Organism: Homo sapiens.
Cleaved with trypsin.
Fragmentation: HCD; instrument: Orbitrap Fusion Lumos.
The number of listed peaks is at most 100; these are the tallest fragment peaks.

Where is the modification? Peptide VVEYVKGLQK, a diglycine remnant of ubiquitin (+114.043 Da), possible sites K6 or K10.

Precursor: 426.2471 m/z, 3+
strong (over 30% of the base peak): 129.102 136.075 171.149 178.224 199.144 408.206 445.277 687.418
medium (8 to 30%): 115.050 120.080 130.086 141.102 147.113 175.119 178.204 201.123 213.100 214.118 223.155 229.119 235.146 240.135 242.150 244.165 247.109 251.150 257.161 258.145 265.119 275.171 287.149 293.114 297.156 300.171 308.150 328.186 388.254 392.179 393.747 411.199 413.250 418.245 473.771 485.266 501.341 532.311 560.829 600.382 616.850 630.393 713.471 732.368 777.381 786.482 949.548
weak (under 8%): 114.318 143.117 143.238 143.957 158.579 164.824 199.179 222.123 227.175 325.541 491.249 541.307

For y1 at 147.113, y2 at 275.171 and y4 at 445.277, K6 gives a match and placement on K10 gives none. The modification resides on K6; written in full, VVEYVK(gg)GLQK.

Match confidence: firm
Interpreted peaks: 147.11: y1 | 275.17: y2 | 388.25: y3 | 445.28: y4 | 687.42: y5 | 786.48: y6 | 393.75: y6(2+) | 949.55: y7 | 199.14: b2 | 328.19: b3 | 491.25: b4 | 129.10: y1-18 | 130.09: y1-17 | 257.16: y2-18 | 258.15: y2-17 | 171.15: a2 | 392.18: internal VEY | 413.25: internal K(gg)GL | 541.31: internal K(gg)GLQ | 136.08: immonium Y